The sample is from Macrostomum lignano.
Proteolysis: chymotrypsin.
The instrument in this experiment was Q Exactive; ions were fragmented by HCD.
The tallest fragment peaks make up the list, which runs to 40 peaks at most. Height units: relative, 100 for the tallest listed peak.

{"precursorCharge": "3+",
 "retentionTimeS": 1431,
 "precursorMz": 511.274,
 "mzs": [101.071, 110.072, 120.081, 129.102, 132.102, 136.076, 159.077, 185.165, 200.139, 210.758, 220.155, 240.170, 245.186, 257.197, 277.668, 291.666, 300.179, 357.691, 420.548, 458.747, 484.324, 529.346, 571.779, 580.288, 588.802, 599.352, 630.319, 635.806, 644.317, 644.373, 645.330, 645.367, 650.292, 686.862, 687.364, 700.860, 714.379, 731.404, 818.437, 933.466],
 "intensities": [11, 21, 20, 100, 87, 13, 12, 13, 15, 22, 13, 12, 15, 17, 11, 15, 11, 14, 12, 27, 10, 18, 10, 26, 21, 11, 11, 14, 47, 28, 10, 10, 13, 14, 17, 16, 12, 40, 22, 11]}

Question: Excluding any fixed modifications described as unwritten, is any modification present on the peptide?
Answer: No, none to report.

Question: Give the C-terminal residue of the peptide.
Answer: It is leucine or isoleucine (L/I).

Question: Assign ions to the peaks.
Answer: y1 = 132.102 | y2 = 245.186 | y4 = 529.346 | y5 = 644.373 | y6 = 731.404 | y7 = 818.437 | y8 = 933.466 | b2 = 257.197 | b2 2+ = 129.102 | b4 = 484.324 | b5 = 599.352 | b5 2+ = 300.179 | b6 = 714.379 | b6 2+ = 357.691 | b10 2+ = 580.288 | b11 2+ = 644.317 | b12 2+ = 700.860 | b2-NH3 = 240.170 | b5-NH3 2+ = 291.666 | b10-NH3 2+ = 571.779 | b11-NH3 2+ = 635.806 | imm(Q) = 101.071

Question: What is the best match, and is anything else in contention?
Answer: KKNLDDSSDRQLL, 0.99

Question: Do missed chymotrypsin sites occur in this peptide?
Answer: Missed after L4 and L12; count 2.